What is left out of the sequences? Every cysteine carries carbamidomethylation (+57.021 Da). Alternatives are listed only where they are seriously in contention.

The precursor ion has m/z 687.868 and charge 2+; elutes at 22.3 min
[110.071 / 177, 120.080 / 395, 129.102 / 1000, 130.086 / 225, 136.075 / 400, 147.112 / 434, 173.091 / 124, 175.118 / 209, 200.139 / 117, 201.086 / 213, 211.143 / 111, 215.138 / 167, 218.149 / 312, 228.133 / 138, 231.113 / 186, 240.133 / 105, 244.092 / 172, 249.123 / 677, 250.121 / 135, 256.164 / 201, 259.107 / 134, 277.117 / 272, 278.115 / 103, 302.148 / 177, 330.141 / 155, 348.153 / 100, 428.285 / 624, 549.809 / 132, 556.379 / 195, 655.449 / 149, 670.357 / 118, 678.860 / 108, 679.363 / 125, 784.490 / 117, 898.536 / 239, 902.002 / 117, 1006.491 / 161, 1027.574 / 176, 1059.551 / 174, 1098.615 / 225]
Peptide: EFAENEVKPLAK
Confidence in the match: 0.99
Mods: none | Bond coverage: 9 of 11 | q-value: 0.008 | Observed mass: 1373.721 Da
Fragment ions: 120.080 (F immonium), 129.102 (y1-H2O), 130.086 (y1-NH3), 147.112 (y1), 173.091 (int AE-CO), 200.139 (y2-H2O), 201.086 (int AE), 211.143 (int PL), 218.149 (y2), 244.092 (int EN), 249.123 (a2), 259.107 (b2-H2O), 277.117 (b2), 330.141 (b3-H2O), 348.153 (b3), 428.285 (y4), 549.809 (y10++), 556.379 (y5), 655.449 (y6), 678.860 (parent-H2O++), 679.363 (parent-H2O++ M+1), 784.490 (y7), 898.536 (y8), 1027.574 (y9), 1098.615 (y10)

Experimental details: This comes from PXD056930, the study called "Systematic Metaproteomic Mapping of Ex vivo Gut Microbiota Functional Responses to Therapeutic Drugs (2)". The sample: organism: human gut metagenome; material: feces (ex vivo cultured gut microbiota). Protein digestion was performed with trypsin. Instrument: Orbitrap Exploris 480, HCD.